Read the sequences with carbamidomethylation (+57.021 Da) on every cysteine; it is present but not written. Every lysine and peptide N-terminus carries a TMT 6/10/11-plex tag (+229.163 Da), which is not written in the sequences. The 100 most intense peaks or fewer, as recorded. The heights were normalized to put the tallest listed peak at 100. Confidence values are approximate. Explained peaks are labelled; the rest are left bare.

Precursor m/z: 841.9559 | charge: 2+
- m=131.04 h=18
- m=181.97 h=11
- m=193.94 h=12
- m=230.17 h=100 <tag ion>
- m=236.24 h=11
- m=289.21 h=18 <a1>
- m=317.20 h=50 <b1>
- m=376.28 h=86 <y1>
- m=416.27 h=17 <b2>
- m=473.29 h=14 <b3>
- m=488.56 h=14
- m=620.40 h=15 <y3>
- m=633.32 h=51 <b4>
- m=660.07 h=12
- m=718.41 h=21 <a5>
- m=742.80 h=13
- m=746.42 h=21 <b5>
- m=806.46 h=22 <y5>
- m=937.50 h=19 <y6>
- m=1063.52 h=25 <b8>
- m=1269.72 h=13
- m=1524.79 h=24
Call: SVGCIMGEMIK, probability 0.99
Modified residues: only the fixed ones
Bond coverage: 8 of 10
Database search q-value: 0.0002
Taxon: Homo sapiens
Precursor neutral mass: 1681.897 Da

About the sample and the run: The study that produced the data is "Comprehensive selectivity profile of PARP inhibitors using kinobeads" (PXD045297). The sample derives from Homo sapiens. The sample: material: lysate mix of HEK293, K-562, HepG2 cells and placenta; method: kinobeads pull-down, TMT labelled. Protein cleavage by trypsin.